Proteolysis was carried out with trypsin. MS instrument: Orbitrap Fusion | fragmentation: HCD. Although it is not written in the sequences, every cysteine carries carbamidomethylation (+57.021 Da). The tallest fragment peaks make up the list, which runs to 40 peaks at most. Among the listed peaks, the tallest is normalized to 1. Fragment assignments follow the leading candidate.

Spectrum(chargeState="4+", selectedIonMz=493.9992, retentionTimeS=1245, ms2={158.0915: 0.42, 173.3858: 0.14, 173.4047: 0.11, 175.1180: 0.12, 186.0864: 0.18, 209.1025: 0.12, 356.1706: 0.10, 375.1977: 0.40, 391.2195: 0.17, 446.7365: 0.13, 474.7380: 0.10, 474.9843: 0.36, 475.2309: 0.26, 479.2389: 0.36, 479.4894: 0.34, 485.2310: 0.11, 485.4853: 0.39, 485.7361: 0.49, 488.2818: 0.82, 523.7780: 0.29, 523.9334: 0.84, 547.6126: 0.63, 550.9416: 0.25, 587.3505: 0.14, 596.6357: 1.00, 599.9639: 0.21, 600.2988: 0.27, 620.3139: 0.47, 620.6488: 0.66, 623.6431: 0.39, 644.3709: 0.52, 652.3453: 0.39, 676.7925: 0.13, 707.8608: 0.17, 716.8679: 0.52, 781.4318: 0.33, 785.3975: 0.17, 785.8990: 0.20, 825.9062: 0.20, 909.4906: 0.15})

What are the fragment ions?
* 175.1180 = y1
* 375.1977 = y3
* 488.2818 = y4
* 587.3505 = y5
* 644.3709 = y6
* 781.4318 = y7
* 391.2195 = y7^2+
* 909.4906 = y8
* 523.7780 = y9^2+
* 652.3453 = y12^2+
* 716.8679 = y13^2+
* 785.3975 = y14^2+
* 523.9334 = y14^3+
* 547.6126 = y15^3+
* 596.6357 = y16^3+
* 620.3139 = y17^3+
* 186.0864 = b2
* 446.7365 = y8-NH3^2+
* 707.8608 = y13-H2O^2+
* 158.0915 = a2
* 209.1025 = int(AH)
* 356.1706 = int(FAH)
* 620.6488 = y17^3+ 13C
* 785.8990 = y14^2+ 13C

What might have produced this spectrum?
NAFAHESGIHQHGVLAER (confidence 99%)

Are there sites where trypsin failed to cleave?
Missed sites: 0.

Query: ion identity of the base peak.
You are looking at y16^3+ at m/z 596.6357, which corresponds to the last 16 residues (FAHESGIHQHGVLAER), charge 3+.